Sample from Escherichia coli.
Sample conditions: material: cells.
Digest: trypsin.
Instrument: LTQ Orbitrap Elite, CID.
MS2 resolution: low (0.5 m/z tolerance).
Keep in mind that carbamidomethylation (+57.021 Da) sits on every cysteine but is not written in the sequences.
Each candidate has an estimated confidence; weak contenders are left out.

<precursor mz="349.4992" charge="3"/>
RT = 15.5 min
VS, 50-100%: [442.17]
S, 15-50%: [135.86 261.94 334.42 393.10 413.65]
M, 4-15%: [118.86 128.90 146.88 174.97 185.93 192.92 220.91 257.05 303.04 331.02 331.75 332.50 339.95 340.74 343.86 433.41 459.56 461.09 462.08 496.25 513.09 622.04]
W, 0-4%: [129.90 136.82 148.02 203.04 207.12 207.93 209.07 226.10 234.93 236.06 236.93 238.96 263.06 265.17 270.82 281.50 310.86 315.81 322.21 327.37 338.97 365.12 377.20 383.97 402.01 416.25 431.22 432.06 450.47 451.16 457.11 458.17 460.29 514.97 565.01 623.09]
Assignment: YGYTGKDDK - 99%
Mods: none | Formula: C46H67N11O17 | Theoretical neutral mass: 1045.4716 Da | Share of listed intensity explained: 54% | Measured neutral mass: 1045.476 Da
Labelled peaks: 146.88: y(1); 261.94: y(2); 332.50: y(6)++; 413.65: y(7)++; 442.17: y(8)++; 220.91: b(2); 383.97: b(3); 393.10: b(7)++; 135.86: imm. Y